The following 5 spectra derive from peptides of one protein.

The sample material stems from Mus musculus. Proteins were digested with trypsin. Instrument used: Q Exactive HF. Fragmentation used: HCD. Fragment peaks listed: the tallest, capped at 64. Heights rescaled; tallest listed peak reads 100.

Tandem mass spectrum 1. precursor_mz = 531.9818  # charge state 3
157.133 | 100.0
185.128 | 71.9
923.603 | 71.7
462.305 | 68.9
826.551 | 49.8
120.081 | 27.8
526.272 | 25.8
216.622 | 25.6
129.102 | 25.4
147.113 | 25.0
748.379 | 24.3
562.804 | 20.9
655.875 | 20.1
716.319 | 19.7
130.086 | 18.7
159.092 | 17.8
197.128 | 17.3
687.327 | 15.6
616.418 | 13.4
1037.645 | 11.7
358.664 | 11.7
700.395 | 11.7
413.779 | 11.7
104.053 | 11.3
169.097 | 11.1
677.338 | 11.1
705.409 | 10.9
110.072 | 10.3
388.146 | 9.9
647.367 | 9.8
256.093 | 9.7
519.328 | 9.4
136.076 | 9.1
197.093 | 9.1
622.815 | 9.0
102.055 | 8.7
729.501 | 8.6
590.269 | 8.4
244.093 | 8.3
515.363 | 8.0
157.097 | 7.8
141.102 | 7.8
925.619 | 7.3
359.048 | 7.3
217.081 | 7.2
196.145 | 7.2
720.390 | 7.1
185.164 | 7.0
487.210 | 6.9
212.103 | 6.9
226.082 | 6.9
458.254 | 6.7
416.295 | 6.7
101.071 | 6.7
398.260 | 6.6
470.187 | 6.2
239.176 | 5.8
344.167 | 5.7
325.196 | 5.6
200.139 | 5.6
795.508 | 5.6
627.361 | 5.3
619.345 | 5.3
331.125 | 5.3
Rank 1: ALVGSENPPLTVIRK
Confidence: 99%
Peak identities:
102.055	imm. E
129.102	y1-H2O
130.086	y1-NH3
147.113	y1
157.097	int(VG)
157.133	a2
185.128	b2
200.139	y3-NH3(2+)
212.103	int(NP)
217.081	int(SE)
226.082	int(EN-H2O)
244.093	int(EN)
331.125	int(SEN)
388.146	int(GSEN)
413.779	y7(2+)
416.295	y3
462.305	y8(2+)
515.363	y4
519.328	y9(2+)
616.418	y5
627.361	y11(2+)
647.367	y12-NH3(2+)
655.875	y12(2+)
705.409	y13(2+)
729.501	y6
826.551	y7
923.603	y8
1037.645	y9

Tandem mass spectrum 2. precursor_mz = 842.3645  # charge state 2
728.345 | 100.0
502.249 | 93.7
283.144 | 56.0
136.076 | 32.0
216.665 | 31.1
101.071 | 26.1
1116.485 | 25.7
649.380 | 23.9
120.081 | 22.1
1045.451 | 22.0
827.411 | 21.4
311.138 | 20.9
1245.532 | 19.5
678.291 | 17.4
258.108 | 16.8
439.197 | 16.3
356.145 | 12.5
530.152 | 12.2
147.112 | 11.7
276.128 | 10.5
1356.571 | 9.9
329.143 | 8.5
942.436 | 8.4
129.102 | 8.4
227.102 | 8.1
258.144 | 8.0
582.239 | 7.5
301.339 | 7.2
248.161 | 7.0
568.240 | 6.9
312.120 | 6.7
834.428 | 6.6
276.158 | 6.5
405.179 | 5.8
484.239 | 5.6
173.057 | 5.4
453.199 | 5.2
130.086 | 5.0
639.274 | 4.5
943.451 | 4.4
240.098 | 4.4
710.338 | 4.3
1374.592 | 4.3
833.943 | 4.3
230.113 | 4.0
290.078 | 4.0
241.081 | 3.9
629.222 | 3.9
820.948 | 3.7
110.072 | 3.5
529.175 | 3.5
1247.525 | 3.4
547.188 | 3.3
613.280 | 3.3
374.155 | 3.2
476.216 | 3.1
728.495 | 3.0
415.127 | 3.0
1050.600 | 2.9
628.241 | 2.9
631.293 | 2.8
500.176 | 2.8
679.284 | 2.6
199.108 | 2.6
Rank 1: YFQEACDVPEPEEK
Confidence: 99%
Peak identities:
101.071	imm. Q
120.081	imm. F
129.102	y1-H2O
130.086	y1-NH3
136.076	imm. Y
147.112	y1
199.108	int(PE-CO)
227.102	int(PE)
230.113	int(QE-CO)
240.098	int(QE-H2O)
258.108	int(QE)
258.144	y2-H2O
276.158	y2
283.144	a2
290.078	int(ACD)
311.138	b2
329.143	int(QEA)
356.145	int(EPE)
405.179	int(FQE)
439.197	b3
453.199	int(PEPE)
476.216	int(FQEA)
484.239	y4-H2O
502.249	y4
568.240	b4
582.239	int(PEPEE)
613.280	y5-H2O
631.293	y5
639.274	b5
678.291	y12-H2O(2+)
710.338	y6-H2O
728.345	y6
827.411	y7
942.436	y8
1045.451	y9
1116.485	y10
1245.532	y11
1356.571	y12-NH3

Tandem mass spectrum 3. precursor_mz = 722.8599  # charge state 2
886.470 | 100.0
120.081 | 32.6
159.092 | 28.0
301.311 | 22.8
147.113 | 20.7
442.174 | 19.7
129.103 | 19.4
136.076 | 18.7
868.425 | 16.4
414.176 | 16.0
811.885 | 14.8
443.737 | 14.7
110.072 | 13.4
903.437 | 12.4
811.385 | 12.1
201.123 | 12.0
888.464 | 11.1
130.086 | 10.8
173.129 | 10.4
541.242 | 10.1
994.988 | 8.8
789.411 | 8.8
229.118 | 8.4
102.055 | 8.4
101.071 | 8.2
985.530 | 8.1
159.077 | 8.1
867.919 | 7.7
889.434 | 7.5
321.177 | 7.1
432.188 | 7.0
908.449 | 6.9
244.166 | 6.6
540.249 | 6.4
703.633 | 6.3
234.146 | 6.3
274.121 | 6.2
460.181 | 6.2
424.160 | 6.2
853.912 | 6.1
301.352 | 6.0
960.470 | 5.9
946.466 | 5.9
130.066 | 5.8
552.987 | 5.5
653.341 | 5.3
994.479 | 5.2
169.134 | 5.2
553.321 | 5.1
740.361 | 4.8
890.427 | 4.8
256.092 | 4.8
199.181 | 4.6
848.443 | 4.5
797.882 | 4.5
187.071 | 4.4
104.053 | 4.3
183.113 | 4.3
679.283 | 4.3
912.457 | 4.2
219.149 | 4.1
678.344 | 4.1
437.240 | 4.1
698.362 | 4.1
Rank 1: EGSWVPPELCLSK
Confidence: 99%
Peak identities:
102.055	a1
129.103	y1-H2O
130.086	y1-NH3
147.113	y1
159.077	a2
159.092	imm. W
187.071	b2
234.146	y2
256.092	b3-H2O
432.188	a4
437.240	int(PPEL)
442.174	b4-H2O
443.737	y8(2+)
460.181	b4
540.249	int(PPELC)
541.242	b5-H2O
789.411	y7
886.470	y8
985.530	y9

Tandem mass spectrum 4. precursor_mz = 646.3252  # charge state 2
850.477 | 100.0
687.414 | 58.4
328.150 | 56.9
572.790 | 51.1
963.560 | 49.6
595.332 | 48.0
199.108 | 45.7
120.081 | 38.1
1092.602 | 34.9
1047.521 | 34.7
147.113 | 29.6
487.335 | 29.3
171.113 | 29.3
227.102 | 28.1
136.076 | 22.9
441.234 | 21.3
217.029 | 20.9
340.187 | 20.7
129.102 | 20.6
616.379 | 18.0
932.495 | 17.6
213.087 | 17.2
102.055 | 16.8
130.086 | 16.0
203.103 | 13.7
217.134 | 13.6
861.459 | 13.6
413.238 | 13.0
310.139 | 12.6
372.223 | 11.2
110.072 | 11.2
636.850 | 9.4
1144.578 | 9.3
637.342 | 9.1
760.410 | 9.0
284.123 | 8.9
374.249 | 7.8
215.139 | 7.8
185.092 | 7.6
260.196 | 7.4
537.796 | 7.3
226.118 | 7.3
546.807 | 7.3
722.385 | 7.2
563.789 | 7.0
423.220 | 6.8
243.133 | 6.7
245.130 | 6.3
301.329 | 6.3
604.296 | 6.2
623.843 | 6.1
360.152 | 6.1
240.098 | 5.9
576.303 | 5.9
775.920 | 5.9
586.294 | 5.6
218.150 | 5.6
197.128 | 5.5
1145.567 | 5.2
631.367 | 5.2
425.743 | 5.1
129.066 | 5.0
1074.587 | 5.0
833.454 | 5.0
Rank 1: FPDATEEELLK
Confidence: 99%
Peak identities:
102.055	imm. E
120.081	imm. F
129.102	y1-H2O
130.086	y1-NH3
147.113	y1
217.134	a2
245.130	b2
260.196	y2
284.123	int(PDA)
360.152	b3
563.789	y10-H2O(2+)
572.790	y10(2+)
631.367	y5
760.410	y6
861.459	y7
932.495	y8
1047.521	y9
1144.578	y10

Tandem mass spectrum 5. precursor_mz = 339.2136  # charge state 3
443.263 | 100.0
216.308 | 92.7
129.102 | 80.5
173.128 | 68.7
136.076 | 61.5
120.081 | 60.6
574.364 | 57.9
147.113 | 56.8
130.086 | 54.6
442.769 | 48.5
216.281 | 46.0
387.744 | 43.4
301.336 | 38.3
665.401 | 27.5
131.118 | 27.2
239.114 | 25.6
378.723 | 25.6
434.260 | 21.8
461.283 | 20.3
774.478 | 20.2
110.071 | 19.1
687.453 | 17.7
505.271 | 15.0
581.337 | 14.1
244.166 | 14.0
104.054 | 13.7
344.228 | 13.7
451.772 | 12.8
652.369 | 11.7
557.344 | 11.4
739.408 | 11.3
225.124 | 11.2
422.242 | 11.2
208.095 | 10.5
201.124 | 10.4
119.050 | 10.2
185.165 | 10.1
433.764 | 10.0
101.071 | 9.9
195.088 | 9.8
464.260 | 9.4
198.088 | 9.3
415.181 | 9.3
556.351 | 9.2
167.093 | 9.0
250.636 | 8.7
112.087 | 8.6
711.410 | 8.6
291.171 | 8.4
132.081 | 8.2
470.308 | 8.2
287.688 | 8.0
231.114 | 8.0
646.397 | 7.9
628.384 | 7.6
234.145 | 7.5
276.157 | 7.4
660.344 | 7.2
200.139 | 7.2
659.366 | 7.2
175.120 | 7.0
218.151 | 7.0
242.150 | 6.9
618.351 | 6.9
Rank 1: IQSLLRASK
Confidence: 99%
Peak identities:
101.071	imm. Q
112.087	imm. R-NH3
129.102	y1-H2O
130.086	y1-NH3
147.113	y1
225.124	b2-NH3
234.145	y2
242.150	b2
287.688	y5(2+)
344.228	y6(2+)
387.744	y7(2+)
442.769	y8-H2O(2+)
443.263	y8-NH3(2+)
451.772	y8(2+)
461.283	y4
470.308	int(SLLR)
556.351	y5-H2O
557.344	y5-NH3
574.364	y5
687.453	y6
774.478	y7

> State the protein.
Ras GTPase-activating-like protein IQGAP2 (Iqgap2, Q3UQ44).